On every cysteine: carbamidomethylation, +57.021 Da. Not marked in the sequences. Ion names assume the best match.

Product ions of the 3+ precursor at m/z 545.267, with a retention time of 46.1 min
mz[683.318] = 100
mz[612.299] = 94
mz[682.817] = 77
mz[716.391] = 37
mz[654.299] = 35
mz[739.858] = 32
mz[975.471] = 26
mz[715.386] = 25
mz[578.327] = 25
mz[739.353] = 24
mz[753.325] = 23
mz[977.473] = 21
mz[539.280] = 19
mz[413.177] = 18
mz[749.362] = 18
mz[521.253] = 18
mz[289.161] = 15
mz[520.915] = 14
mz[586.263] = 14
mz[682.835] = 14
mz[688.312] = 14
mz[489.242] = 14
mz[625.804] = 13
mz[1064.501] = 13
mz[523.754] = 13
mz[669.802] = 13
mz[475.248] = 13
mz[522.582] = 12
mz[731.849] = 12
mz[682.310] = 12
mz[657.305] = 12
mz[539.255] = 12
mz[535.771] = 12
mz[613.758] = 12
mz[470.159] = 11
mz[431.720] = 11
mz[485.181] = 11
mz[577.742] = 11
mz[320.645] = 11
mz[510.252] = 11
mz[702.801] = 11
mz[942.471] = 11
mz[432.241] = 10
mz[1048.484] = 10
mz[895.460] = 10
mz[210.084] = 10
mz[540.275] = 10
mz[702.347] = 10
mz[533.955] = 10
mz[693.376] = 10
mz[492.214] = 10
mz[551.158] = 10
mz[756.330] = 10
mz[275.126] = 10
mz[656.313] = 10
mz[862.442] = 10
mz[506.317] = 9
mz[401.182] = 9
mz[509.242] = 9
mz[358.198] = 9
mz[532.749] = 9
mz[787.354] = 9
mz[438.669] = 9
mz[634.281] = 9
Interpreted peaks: none
Putative peptide: none found
Observed mass: 1632.779 Da

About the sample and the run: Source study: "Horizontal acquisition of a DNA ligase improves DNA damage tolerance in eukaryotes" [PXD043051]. Sampled organism(s): Adineta vaga. Conditions of this sample: material: whole animal soluble protein extract. The digest was prepared with trypsin. Instrument used: timsTOF Pro.